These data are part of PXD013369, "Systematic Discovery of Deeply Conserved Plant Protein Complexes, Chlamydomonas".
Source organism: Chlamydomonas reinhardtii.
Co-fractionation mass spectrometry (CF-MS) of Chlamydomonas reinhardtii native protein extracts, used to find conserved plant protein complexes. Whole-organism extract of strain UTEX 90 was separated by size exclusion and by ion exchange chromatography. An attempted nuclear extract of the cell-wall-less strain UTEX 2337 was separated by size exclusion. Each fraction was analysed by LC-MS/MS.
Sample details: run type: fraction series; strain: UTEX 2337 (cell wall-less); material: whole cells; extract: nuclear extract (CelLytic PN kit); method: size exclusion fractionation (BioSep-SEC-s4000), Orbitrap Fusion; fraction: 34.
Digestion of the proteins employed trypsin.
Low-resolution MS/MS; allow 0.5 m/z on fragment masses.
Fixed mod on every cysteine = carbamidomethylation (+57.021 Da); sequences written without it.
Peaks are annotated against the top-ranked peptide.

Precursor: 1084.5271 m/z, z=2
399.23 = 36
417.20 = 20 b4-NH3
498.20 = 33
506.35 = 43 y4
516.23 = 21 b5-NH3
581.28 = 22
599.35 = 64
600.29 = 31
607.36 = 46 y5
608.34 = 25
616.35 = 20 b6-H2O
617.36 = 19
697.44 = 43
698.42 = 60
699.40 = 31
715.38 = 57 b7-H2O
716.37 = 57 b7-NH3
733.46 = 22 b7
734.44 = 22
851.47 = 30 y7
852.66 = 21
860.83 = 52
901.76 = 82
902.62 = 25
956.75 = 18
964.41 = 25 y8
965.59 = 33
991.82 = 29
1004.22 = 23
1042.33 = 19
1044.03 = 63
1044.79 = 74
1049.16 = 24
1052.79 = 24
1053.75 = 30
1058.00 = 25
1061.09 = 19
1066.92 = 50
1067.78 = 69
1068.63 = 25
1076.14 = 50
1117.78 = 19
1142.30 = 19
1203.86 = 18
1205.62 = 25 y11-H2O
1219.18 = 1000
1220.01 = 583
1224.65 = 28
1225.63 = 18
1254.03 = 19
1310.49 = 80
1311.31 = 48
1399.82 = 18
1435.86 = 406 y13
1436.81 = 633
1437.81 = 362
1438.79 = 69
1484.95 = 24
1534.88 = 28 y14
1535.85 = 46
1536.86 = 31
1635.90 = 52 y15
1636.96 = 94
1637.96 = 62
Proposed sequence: QM(ox)GTVTVPDASTLMITPFDK (confidence 0.90)
Precursor error: -6.7 ppm; Explained intensity: 17%; Cleavages seen: 7 of 19; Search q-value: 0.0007; From protein: Ribosome-recycling factor, chloroplastic (CHLRE_03g156050v5, A0A2K3DW10); Position in protein: 141-160; Species: Chlamydomonas reinhardtii; Order taken from the database: Q1-V5, P8-T12, M14-I15, P17-K20